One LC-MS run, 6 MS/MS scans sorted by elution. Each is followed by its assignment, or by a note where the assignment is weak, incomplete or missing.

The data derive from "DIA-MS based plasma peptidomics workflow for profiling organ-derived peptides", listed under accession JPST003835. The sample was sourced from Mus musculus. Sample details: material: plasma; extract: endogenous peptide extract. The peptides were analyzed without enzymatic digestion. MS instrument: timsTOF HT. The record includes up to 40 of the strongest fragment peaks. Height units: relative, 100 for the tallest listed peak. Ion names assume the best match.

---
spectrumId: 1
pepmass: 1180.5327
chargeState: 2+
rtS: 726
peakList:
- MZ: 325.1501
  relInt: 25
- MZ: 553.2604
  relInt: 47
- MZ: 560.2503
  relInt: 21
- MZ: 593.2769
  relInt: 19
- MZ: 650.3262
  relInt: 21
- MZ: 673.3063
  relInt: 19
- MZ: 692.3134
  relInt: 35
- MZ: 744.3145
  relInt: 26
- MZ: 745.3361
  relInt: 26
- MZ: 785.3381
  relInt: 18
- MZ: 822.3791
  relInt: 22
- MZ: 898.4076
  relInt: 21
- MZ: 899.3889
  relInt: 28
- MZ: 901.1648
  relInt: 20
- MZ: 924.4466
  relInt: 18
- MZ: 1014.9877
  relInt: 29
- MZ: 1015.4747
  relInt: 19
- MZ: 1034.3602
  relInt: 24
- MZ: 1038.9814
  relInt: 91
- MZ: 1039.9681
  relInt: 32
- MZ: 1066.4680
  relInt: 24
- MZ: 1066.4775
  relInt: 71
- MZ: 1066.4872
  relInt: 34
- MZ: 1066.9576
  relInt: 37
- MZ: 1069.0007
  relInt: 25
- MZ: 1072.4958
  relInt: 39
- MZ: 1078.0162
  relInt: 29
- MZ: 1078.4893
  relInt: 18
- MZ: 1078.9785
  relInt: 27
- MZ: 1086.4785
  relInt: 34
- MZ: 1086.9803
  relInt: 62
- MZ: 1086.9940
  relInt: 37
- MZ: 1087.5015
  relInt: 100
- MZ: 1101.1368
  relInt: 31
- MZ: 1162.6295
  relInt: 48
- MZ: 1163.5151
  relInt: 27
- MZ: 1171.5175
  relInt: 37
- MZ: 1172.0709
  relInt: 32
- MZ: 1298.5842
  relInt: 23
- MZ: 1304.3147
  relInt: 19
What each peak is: none
Candidate: no confident match

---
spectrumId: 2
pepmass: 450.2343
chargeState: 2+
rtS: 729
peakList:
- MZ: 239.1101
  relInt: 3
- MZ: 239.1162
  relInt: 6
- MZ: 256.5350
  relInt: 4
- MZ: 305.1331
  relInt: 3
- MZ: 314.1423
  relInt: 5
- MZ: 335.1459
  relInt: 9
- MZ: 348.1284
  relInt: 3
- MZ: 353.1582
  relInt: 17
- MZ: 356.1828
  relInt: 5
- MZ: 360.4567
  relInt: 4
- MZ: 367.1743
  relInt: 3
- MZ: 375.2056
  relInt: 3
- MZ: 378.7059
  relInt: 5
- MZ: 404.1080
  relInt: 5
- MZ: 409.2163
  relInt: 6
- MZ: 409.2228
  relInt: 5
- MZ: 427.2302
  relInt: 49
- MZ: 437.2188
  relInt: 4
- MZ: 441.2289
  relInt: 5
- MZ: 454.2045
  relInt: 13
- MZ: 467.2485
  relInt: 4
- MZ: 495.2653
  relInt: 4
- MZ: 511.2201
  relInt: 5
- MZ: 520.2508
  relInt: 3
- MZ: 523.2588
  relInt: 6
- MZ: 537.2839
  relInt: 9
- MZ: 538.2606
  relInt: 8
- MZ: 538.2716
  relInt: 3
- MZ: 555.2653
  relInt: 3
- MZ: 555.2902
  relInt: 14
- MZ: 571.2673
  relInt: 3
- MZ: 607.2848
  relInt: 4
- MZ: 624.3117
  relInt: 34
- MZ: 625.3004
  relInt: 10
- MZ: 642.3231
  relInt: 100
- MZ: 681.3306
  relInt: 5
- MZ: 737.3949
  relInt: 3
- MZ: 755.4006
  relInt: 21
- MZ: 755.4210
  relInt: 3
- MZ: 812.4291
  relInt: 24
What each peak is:
ion	m/z
y6	642.3231
y4	427.2302
y6-H2O	624.3117
y8	812.4291
y7	755.4006
SQH internal	353.1582
y5	555.2902
SQHT internal	454.2045
y6-NH3	625.3004
SQH-H2O internal	335.1459
y5-H2O	537.2839
y5-NH3	538.2606
y4-H2O	409.2163
HT internal	239.1162
p-H2O++	441.2289
y7-H2O	737.3949
QHT internal	367.1743
Candidate: SGLSQHTGL
Confidence: 0.98
Alternatives: none
Theoretical neutral mass: 898.4508 Da
Matched intensity: 79%
Source protein: Phosphatidylinositol 4-kinase alpha (Pi4ka, E9Q3L2)
Order not fixed by the main ion series: H6-L9

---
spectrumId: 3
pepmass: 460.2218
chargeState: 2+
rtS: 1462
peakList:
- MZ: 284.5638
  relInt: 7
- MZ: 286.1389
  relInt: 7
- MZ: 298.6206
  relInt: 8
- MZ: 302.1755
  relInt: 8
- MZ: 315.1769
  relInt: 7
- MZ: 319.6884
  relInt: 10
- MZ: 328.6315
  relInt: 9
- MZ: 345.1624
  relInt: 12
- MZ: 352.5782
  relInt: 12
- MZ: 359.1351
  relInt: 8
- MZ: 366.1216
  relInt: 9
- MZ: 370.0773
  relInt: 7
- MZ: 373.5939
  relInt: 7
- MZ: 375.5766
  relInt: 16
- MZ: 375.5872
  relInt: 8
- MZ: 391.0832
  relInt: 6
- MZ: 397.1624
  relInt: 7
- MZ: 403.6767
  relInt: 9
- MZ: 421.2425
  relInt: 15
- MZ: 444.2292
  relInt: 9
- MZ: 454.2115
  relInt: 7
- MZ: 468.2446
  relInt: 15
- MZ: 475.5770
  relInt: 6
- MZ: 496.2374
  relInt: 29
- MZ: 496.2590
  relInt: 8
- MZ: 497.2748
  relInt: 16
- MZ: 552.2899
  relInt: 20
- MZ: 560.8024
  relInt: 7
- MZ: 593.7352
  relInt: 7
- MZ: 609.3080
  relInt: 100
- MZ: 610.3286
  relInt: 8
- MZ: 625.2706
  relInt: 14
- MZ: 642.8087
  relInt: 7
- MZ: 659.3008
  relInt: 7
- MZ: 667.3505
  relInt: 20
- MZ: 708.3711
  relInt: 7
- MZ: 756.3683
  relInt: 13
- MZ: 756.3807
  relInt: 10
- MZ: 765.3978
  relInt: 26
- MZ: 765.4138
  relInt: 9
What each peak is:
ion	m/z
y4	497.2748
y7	756.3683
b6	659.3008
Candidate: YGAMHVEI
Confidence: 0.65
Alternatives: none

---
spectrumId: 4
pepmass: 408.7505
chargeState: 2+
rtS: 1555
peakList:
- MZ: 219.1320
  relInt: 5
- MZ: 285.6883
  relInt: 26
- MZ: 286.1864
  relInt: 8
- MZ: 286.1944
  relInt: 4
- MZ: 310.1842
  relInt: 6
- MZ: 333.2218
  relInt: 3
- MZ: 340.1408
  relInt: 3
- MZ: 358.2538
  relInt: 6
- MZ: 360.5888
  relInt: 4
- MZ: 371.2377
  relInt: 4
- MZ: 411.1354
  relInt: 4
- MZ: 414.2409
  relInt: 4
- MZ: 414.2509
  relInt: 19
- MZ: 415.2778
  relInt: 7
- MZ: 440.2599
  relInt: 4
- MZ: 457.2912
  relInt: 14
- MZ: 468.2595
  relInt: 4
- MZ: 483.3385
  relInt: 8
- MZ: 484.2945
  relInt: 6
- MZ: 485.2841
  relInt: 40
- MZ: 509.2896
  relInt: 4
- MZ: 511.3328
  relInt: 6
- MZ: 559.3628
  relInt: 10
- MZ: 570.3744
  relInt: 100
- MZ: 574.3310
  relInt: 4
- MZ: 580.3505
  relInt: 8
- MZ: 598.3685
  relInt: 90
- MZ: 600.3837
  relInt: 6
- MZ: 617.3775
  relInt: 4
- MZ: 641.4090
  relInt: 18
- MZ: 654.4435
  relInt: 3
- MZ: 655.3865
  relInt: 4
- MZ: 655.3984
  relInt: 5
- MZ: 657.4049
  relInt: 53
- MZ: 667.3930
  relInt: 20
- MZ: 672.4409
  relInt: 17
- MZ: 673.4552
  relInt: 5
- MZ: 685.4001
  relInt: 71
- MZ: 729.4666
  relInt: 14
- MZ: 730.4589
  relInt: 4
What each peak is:
ion	m/z
a6	570.3744
b6	598.3685
b7	685.4001
a7	657.4049
b5	485.2841
b7-H2O	667.3930
b4	414.2509
y6	672.4409
y7	729.4666
a5	457.2912
y5	559.3628
b6-H2O	580.3505
y2	219.1320
b5-NH3	468.2595
Candidate: SGLRALSI
Confidence: 0.99
Alternatives: none
Theoretical neutral mass: 815.4865 Da
Matched intensity: 74%
Source protein: Protein zyg-11 homolog B (Zyg11b, Q3UFS0)
Order not fixed by the main ion series: none

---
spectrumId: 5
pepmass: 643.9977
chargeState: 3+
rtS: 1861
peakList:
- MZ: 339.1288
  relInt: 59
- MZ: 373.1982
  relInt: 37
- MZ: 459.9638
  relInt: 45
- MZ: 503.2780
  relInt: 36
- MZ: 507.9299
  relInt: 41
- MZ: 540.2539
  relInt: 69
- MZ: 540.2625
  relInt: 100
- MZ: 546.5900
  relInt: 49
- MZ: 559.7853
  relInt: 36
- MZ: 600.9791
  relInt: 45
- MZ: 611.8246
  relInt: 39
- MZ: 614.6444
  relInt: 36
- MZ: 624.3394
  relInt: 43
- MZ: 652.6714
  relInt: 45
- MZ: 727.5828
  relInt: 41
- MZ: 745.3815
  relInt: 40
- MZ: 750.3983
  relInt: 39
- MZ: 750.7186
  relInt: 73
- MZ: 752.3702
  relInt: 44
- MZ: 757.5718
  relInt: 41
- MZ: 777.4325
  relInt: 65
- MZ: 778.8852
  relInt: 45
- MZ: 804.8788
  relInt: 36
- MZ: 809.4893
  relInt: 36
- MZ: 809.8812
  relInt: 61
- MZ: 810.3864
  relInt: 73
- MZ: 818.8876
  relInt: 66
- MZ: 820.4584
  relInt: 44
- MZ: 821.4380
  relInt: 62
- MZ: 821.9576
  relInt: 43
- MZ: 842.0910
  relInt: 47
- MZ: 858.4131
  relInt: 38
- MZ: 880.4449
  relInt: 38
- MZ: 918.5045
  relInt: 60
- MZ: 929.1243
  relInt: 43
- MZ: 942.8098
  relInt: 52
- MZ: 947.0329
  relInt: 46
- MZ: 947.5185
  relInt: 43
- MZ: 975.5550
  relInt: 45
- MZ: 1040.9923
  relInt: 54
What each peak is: none
Candidate: no confident match

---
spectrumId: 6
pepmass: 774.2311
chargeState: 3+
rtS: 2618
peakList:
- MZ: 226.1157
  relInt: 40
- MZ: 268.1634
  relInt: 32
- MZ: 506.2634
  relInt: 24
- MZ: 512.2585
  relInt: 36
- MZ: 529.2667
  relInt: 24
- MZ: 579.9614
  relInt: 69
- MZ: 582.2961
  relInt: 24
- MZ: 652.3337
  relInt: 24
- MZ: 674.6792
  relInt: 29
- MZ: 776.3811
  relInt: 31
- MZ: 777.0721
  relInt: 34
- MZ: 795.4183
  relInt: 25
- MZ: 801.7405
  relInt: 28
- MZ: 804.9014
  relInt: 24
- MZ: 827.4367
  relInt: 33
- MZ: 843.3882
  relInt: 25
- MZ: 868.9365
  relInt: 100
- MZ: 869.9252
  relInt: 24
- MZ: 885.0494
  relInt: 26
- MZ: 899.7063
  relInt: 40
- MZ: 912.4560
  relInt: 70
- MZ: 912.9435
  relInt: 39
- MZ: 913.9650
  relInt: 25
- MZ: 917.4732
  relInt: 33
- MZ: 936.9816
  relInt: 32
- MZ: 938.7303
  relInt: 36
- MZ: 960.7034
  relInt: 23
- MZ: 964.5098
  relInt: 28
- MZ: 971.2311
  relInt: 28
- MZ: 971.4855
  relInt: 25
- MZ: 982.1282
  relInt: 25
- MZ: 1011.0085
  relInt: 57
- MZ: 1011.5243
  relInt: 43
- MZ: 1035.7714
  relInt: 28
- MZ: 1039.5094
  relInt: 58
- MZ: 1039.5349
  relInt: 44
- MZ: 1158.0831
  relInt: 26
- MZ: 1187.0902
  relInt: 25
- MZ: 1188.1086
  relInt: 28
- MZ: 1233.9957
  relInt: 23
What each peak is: none
Candidate: no reliable match